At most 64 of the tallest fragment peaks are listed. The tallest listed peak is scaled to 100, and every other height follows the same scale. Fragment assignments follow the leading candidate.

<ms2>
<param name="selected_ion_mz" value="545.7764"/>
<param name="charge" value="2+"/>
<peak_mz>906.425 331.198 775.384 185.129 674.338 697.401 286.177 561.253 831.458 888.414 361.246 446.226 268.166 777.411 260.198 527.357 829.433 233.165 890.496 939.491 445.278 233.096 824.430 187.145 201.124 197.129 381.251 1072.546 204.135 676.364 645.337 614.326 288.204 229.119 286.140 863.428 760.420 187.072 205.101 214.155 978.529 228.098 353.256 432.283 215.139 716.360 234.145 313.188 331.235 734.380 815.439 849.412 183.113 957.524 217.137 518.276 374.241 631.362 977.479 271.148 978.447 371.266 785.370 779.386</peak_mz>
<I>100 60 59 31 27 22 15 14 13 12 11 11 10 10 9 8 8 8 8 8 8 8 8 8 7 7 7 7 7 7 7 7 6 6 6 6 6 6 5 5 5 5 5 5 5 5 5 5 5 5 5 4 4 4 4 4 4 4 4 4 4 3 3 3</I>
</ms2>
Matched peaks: [(234.15, "y2"), (331.20, "y3"), (446.23, "y4"), (561.25, "y5"), (674.34, "y6"), (775.38, "y7"), (906.43, "y8"), (185.13, "b2"), (313.19, "y3-18"), (888.41, "y8-18"), (187.15, "TL-28 internal"), (197.13, "TL-18 internal"), (201.12, "LD-28 internal"), (205.10, "MT-28 internal"), (215.14, "TL internal"), (229.12, "LD internal"), (233.10, "MT internal")]
First choice: AIMTLDDPSK
ID confidence: 0.99
Modifications: none
Share of listed intensity explained: 54%
Backbone bonds with an ion: 7 of 9
From protein: Acetyl-CoA carboxylase (ACC1, Q00955)
Location: 765-774

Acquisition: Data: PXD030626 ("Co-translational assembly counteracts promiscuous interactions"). Derived from Saccharomyces cerevisiae. Experimental condition: material: affinity pull-down eluate. The peptides result from digestion with trypsin. Instrument used: Orbitrap Fusion Lumos. The peak lists were processed by MaxQuant, which moves fragments of known charge to their 1+ m/z.